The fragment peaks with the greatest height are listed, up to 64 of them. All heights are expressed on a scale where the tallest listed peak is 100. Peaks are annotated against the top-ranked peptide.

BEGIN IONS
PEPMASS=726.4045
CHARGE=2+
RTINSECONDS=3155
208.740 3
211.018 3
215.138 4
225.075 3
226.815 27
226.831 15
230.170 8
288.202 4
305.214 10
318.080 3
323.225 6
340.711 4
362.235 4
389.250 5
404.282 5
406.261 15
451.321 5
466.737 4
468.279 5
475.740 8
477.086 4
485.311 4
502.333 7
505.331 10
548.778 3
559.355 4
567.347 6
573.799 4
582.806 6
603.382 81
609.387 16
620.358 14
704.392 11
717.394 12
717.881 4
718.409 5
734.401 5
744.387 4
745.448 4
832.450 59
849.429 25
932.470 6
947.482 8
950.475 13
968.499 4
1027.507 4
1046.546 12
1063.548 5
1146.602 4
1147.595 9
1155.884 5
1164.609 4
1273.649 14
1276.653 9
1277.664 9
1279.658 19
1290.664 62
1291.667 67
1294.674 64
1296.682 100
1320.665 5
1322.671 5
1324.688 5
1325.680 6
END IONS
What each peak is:
m/z 288.202: y2
m/z 389.250: y3
m/z 502.333: y4
m/z 603.382: y5
m/z 718.409: y6
m/z 832.450: y7
m/z 947.482: y8
m/z 1046.546: y9
m/z 406.261: b1
m/z 505.331: b2
m/z 620.358: b3
m/z 734.401: b4
m/z 849.429: b5
m/z 950.475: b6
m/z 1063.548: b7
m/z 1164.609: b8
m/z 485.311: y4-17
m/z 932.470: b6-18
m/z 1146.602: b8-18
m/z 717.394: prec-18^2
m/z 305.214: tag ion
Proposed sequence: [+304.2071]-TVN[+0.9840]NDTLTIR
Match confidence: firm, 99%
Other candidates: -
Explained intensity: 35% | Bond coverage: 8 of 9 | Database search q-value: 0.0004

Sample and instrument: The peptides come from proteins digested with trypsin. Recorded on Orbitrap Fusion Lumos.